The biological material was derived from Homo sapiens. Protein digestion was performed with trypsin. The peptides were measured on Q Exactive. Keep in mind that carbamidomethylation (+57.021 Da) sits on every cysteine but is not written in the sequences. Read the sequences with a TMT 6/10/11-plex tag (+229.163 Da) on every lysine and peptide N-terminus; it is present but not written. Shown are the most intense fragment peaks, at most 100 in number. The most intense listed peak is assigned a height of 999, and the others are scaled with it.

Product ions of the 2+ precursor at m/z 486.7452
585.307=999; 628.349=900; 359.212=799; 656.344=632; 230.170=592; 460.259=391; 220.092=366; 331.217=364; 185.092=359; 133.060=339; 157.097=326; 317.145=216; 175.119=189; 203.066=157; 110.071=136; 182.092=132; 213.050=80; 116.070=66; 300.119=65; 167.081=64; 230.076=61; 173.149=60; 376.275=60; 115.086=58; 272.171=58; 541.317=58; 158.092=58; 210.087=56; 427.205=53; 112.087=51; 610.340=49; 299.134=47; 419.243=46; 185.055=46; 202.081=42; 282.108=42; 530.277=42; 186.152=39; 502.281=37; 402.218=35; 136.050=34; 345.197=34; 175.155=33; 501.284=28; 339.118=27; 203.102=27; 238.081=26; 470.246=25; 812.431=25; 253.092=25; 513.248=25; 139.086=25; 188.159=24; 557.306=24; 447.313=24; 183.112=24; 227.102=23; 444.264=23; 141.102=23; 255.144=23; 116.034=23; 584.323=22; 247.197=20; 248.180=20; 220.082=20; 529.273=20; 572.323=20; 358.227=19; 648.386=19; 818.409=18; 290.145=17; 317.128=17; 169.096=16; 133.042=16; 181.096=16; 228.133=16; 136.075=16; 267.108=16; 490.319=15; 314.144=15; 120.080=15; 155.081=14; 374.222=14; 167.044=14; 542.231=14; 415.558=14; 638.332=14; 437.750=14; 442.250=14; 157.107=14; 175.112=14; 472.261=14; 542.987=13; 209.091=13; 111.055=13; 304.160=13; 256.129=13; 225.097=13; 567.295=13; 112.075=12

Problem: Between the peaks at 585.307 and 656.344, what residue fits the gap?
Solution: Between the peaks lies a gap of 71.037, matching alanine (A), for which the residue mass is 71.037.

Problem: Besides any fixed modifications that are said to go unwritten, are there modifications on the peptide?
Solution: No, there is none to report.

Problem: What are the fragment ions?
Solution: y1 (133.06) | y2 (220.09) | y3 (317.15) | b1 (359.21) | b3 (585.31) | b4 (656.34) | y1-NH3 (116.03) | y2-H2O (202.08) | y2-NH3 (203.07) | y3-H2O (299.13) | y3-NH3 (300.12) | b2-H2O (470.25) | b3-H2O (567.30) | b4-H2O (638.33) | a1 (331.22) | a2 (460.26) | a3 (557.31) | a4 (628.35) | int(PA-CO) (141.10) | int(PS-CO) (157.10) | int(PS-H2O) (167.08) | int(PA) (169.10) | int(PS) (185.09) | int(EP-H2O) (209.09) | int(EP) (227.10) | int(APS) (256.13) | whole tag (230.17)

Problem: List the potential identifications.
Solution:
- EEPAPSN 0.90

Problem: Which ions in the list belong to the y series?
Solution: y1, y2 and y3.

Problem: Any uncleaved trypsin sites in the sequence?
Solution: It has none.

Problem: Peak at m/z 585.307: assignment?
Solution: m/z 585.307: b3, the first 3 residues (EEP), charge 1+.